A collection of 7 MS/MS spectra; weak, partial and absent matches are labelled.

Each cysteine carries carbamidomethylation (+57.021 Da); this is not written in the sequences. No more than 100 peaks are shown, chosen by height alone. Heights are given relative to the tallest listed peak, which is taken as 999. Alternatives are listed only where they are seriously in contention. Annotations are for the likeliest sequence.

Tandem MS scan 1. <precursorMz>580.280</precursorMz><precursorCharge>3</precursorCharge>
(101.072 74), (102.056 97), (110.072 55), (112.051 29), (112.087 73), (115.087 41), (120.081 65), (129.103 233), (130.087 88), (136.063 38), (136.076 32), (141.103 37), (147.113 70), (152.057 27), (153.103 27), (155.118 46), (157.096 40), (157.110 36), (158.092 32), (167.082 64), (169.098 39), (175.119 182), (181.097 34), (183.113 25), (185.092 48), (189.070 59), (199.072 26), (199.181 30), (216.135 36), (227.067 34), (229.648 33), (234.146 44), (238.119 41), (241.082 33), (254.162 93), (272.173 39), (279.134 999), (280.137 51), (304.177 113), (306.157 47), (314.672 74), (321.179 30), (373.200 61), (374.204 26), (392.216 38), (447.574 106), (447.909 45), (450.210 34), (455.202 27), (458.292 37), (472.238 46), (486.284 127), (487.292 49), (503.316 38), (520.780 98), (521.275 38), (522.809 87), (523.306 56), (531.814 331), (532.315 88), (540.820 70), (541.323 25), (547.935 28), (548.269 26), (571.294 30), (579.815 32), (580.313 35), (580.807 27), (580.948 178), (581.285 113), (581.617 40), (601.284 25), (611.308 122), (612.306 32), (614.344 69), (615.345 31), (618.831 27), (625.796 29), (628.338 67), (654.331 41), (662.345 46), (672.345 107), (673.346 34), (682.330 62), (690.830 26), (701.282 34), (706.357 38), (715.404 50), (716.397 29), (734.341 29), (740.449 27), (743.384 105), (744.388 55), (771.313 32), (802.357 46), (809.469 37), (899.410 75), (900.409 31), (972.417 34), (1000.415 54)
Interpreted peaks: nothing assigned
First choice: no reliable match

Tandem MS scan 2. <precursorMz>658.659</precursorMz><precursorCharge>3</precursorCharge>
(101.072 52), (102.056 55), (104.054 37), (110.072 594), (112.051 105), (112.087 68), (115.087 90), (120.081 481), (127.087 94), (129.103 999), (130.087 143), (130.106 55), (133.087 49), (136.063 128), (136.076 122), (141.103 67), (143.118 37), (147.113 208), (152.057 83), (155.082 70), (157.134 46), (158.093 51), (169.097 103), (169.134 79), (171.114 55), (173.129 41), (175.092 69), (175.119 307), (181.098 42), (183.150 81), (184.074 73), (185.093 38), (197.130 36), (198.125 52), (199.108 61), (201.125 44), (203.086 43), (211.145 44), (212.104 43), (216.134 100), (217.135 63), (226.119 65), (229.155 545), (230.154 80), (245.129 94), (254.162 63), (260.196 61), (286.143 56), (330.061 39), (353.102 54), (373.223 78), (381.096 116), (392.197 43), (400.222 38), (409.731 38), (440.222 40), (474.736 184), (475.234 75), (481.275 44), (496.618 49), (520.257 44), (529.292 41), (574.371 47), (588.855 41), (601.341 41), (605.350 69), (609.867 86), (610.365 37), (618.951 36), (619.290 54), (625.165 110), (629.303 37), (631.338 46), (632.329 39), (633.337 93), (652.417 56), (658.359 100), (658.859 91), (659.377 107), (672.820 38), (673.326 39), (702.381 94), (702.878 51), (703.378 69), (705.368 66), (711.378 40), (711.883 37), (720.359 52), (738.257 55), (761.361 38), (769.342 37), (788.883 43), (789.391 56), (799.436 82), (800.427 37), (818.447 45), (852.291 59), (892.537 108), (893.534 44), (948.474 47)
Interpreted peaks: E immonium 102.056; H immonium 110.072; F immonium 120.081; y1-H2O 129.103; y1-NH3 130.087; y1-H2O M+1 130.106; Y immonium 136.076; y1 147.113; y2 260.196; a2 353.102; int KPF 373.223; b2 381.096; int PFF 392.197; int PFFAG 520.257; b4 625.165; int PFFAGL 633.337; b5 738.257; b6 852.291; y8 892.537; y8 M+1 893.534
First choice: HY(ph)EDLNTKPFFAGLIK via the M+1 peak (prob. 0.60)

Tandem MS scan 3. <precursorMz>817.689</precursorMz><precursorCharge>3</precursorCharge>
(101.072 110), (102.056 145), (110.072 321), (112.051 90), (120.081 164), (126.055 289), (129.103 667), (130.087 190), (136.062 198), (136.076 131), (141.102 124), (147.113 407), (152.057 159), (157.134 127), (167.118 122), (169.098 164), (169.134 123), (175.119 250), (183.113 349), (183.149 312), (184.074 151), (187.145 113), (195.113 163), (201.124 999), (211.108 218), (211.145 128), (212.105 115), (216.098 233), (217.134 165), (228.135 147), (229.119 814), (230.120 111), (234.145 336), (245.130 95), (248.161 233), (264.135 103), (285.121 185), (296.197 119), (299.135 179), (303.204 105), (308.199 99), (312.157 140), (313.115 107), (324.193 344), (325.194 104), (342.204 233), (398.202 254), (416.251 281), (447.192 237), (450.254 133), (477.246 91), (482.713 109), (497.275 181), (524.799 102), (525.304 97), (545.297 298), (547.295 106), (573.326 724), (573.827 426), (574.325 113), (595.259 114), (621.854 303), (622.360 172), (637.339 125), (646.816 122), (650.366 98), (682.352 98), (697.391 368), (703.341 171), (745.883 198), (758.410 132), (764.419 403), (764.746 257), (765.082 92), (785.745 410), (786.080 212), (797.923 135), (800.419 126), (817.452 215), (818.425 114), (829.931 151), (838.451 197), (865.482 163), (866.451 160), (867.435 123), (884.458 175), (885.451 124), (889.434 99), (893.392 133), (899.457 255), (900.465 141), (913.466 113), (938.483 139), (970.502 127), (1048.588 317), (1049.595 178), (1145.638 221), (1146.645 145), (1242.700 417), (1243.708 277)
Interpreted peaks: nothing assigned
First choice: not identified

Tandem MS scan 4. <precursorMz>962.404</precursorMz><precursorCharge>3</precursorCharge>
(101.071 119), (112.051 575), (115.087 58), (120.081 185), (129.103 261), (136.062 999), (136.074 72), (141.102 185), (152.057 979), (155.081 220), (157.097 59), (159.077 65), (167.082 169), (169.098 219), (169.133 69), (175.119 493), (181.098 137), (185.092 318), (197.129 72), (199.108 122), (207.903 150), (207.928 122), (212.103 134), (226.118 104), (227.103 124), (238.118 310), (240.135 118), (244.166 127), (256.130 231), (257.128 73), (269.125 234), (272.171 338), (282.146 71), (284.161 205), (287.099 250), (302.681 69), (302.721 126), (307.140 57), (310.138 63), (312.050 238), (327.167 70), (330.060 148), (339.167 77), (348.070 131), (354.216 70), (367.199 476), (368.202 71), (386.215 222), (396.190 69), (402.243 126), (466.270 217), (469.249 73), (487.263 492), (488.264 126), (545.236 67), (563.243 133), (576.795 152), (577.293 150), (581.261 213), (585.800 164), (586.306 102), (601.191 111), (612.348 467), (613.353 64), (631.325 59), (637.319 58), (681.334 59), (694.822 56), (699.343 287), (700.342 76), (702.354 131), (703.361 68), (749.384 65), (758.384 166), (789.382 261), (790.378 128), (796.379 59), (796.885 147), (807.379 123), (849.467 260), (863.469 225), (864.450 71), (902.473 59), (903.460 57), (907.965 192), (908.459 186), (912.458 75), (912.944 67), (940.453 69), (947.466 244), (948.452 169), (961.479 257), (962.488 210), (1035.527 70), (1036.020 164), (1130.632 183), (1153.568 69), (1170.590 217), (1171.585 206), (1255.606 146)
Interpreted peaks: F immonium 120.081; y1 175.119; b3 287.099; y3-H2O 368.202; y3 386.215; y4-H2O 469.249; y4 487.263; y4 M+1 488.264; y6-H2O 681.334; y12++ 694.822; y6 699.343; y6 M+1 700.342; y15-H3PO4++ 758.384; y15++ 807.379; y18-H3PO4++ 907.965; y18-H3PO4++ M+1 908.459; y9-H2O 1035.527
First choice: DGNFS(ph)DPGTPTTPGAPGT(ph)PRTPDTPNR via the M+2 peak (prob. 0.45); else DGNFS(ph)DPGTPTTPGAPGTPRT(ph)PDTPNR via the M+2 peak (prob. 0.20); else DGNFSDPGT(ph)PTTPGAPGTPRT(ph)PDTPNR via the M+2 peak (prob. 0.15); else DGNFSDPGT(ph)PTTPGAPGT(ph)PRTPDTPNR via the M+2 peak (prob. 0.05)

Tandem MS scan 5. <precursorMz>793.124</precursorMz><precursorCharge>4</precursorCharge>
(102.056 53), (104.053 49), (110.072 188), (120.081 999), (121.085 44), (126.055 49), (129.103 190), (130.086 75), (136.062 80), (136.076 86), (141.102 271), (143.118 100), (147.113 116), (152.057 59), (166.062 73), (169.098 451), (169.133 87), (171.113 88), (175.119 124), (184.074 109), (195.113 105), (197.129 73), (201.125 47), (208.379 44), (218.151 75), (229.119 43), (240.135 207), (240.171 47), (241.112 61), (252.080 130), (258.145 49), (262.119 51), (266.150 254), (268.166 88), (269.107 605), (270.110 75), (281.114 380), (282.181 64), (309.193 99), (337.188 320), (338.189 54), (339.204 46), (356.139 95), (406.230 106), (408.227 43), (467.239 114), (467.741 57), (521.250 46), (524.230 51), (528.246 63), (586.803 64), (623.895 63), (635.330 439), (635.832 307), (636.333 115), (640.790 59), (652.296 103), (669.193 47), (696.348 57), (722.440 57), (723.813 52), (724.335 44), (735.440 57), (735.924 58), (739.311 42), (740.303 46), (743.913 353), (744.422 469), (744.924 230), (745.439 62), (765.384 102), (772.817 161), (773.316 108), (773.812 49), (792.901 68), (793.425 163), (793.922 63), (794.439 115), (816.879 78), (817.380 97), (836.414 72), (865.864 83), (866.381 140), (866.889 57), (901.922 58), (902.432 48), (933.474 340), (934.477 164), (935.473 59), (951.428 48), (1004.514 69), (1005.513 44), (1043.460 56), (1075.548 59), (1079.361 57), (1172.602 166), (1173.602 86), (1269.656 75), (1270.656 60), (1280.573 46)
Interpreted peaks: E immonium 102.056; M immonium 104.053; H immonium 110.072; y1-H2O 129.103; y1-NH3 130.086; y1 147.113; y2-NH3 201.125; y2 218.151; int PAA 240.135; a2 241.112; int APP 266.150; int PAV 268.166; b2 269.107; b2 M+1 270.110; int PAI 282.181; int APPA 337.188; int APPA M+1 338.189; int PAVA 339.204; b3 356.139; y4 406.230; int PAAPA 408.227; y9++ 467.239; y9++ M+1 467.741; b5-H2O 524.230; int PAIMD 528.246; y12++ 586.803; y13++ 635.330; y13++ M+1 635.832; y13++ M+2 636.333; b12-H3PO4++ 640.790; y6 652.296; b7-H2O 740.303; y7 765.384; b14-H2O++ 772.817; b14-H2O++ M+1 773.316; b14-H2O++ M+2 773.812; b16-H3PO4++ 816.879; b16-H3PO4++ M+1 817.380; y8 836.414; b16++ 865.864; b18-H3PO4++ 901.922; y9 933.474; y9 M+1 934.477; y9 M+2 935.473; y10 1004.514; y10 M+1 1005.513; b9 1043.460; y11 1075.548; y12 1172.602; y12 M+1 1173.602; y13 1269.656; y13 M+1 1270.656; b12-H3PO4 1280.573
First choice: MHSSVESERPAS(ph)PSPAVAPPAAPAIMDSTAK (prob. 0.85); else MHSSVESERPASPS(ph)PAVAPPAAPAIMDSTAK (prob. 0.05)

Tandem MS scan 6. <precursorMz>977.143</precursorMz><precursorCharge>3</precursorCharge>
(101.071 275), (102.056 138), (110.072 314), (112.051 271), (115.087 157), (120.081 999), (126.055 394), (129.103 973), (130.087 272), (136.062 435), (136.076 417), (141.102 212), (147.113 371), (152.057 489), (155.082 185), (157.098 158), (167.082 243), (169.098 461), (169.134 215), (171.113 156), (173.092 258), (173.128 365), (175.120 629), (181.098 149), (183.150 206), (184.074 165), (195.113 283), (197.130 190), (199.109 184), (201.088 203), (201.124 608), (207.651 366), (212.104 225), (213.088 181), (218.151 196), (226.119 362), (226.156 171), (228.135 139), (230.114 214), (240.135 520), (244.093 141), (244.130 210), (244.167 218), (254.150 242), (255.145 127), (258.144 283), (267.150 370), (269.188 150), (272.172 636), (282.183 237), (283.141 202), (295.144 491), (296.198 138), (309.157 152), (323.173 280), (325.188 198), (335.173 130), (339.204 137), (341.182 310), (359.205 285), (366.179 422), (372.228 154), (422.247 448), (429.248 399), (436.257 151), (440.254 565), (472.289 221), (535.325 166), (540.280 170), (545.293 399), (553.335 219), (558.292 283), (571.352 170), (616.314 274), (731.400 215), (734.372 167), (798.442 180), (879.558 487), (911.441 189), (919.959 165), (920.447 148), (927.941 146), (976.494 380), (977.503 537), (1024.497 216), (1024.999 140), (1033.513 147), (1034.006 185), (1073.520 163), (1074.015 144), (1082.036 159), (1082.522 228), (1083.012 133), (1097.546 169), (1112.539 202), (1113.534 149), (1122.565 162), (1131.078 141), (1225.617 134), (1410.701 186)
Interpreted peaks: Q immonium 101.071; H immonium 110.072; y1-H2O 129.103; y1-NH3 130.087; y1 147.113; a2 173.128; b2 201.124; y2-NH3 258.144; b3-H2O 282.183; b4-H2O 339.204; y3 372.228; y4 429.248; b5-H2O 440.254; y5-NH3 540.280; b6-H2O 553.335; b6 571.352; y7 798.442; y9-NH3 1024.497; y21-H3PO4++ 1033.513; y21-H3PO4++ M+1 1034.006; y22-H3PO4++ 1082.036; y14 1410.701
First choice: SLVGTLPPPPGTS(ph)PHPGGGTQDLQQGPQK via the M+1 peak (prob. 0.75); else SLVGTLPPPPGT(ph)SPHPGGGTQDLQQGPQK via the M+1 peak (prob. 0.10)

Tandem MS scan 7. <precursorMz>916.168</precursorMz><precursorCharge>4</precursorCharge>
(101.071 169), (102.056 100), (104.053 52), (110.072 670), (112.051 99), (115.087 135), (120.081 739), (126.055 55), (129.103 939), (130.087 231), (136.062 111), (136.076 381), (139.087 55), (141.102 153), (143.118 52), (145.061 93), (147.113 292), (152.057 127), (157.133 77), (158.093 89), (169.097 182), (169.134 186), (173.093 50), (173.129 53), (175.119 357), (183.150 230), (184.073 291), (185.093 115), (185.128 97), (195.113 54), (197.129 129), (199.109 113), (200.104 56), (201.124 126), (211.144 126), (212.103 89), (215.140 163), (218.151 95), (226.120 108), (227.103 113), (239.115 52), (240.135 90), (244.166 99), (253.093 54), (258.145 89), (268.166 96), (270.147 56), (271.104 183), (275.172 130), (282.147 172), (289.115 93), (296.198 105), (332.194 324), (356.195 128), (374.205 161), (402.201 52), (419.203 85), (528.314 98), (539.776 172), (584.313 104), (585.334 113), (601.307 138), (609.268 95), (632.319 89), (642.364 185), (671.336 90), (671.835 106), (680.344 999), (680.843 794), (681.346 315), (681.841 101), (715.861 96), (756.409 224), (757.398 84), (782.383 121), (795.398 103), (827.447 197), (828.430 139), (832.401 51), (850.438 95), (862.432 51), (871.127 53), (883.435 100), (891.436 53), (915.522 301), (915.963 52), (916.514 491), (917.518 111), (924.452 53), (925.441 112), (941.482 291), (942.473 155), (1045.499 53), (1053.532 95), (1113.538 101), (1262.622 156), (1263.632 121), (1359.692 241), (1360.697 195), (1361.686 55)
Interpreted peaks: H immonium 110.072; y1-H2O 129.103; y1-NH3 130.087; b2 145.061; y1 147.113; y2-NH3 201.124; int GGP 212.103; y2 218.151; int AAP 240.135; y3-NH3 258.145; b4-H2O 271.104; y3 275.172; int PPS 282.147; b4 289.115; y4 332.194; int LNGA 356.195; a5 374.205; b5 402.201; int PPSH 419.203; y6 528.314; y12++ 539.776; y7 585.334; y8 642.364; y15-H2O++ 671.336; y15-NH3++ 671.835; y15++ 680.344; y15++ M+1 680.843; y15++ M+2 681.346; y16++ 715.861; y9 756.409; y10 827.447; prec-H3PO4++++ 891.436; y11-NH3 924.452; y11 941.482; y14 1262.622; y14 M+1 1263.632; y15 1359.692; y15 M+1 1360.697
First choice: GSSGLNGAS(ph)ADHSRKSS(ph)VTISAAPPSHNANGGPVGGAK via the M+1 peak (prob. 0.10); else GSSGLNGAS(ph)ADHSRKS(ph)SVTISAAPPSHNANGGPVGGAK via the M+1 peak (prob. 0.10); else GSSGLNGAS(ph)ADHSRKSSVTIS(ph)AAPPSHNANGGPVGGAK via the M+1 peak (prob. 0.10); else GSSGLNGAS(ph)ADHSRKSSVT(ph)ISAAPPSHNANGGPVGGAK via the M+1 peak (prob. 0.10)

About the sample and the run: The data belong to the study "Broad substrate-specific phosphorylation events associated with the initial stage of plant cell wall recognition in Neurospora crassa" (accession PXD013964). The sample was sourced from Neurospora crassa. The protein sample was treated with trypsin for digestion. Instrument of acquisition: Q Exactive.